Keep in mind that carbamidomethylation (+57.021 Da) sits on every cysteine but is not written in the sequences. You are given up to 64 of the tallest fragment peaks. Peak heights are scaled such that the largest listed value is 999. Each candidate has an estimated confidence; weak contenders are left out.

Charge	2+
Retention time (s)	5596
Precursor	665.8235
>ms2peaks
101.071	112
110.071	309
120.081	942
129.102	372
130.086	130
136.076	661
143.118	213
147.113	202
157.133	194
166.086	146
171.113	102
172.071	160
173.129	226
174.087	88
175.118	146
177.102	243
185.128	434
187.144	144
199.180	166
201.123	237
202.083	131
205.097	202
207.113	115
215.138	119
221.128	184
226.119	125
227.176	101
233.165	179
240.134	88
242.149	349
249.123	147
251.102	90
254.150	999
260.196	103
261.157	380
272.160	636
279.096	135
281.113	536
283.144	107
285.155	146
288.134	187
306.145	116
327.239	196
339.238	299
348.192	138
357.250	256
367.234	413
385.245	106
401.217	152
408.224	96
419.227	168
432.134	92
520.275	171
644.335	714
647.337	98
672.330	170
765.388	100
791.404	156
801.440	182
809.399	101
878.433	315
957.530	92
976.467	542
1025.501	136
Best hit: GFTFSFPASQNK, 0.99
Calculated mass: 1329.6354 Da; Explained intensity: 28%
Identified fragments: 101.07 = Q immonium | 120.08 = F immonium | 129.10 = y1-H2O+ | 130.09 = y1-NH3+ | 147.11 = y1+ | 177.10 = a2+ | 205.10 = b2+ | 261.16 = y2+ | 288.13 = b3-H2O+ | 306.15 = b3+ | 644.34 = y6+ | 791.40 = y7+ | 878.43 = y8+ | 1025.50 = y9+

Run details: Peptides were generated by digestion with trypsin. The peptide ions were fragmented by HCD.